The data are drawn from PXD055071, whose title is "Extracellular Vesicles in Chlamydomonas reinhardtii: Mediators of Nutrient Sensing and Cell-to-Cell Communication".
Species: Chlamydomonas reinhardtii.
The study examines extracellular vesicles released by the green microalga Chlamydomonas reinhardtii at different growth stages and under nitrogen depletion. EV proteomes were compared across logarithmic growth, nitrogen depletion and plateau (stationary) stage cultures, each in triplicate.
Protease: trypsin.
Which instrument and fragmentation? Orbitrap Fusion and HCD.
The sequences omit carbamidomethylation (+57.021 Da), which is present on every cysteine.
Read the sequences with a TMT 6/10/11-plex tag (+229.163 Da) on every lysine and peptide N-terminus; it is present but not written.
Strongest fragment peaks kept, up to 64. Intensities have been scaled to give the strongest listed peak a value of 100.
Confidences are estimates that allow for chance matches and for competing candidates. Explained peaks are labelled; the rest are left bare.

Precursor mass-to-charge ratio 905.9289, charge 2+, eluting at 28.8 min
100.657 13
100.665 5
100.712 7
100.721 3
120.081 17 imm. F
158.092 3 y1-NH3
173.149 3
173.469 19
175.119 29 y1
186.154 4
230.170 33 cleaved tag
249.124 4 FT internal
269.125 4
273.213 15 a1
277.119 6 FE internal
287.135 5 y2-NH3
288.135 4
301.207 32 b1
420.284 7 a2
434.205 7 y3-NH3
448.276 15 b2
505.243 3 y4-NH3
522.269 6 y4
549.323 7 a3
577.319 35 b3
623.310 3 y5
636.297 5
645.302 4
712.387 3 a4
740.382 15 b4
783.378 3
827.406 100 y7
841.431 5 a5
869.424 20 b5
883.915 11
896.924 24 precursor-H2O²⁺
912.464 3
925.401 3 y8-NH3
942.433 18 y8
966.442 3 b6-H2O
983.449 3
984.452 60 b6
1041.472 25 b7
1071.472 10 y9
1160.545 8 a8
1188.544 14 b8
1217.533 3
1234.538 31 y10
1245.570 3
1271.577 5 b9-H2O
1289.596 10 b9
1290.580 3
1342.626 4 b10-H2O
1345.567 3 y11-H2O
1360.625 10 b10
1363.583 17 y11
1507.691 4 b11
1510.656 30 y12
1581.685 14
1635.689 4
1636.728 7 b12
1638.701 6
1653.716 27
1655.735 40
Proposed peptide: AFEYEDGFTAFER
Match confidence: 99%
Mods: only the fixed ones
Chemical formula: C81[13C]4H116N17[15N]O26
Calculated mass: 1809.8413 Da
Error: +1.1 ppm
Explained intensity: 77%
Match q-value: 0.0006
Measured neutral mass: 1809.843 Da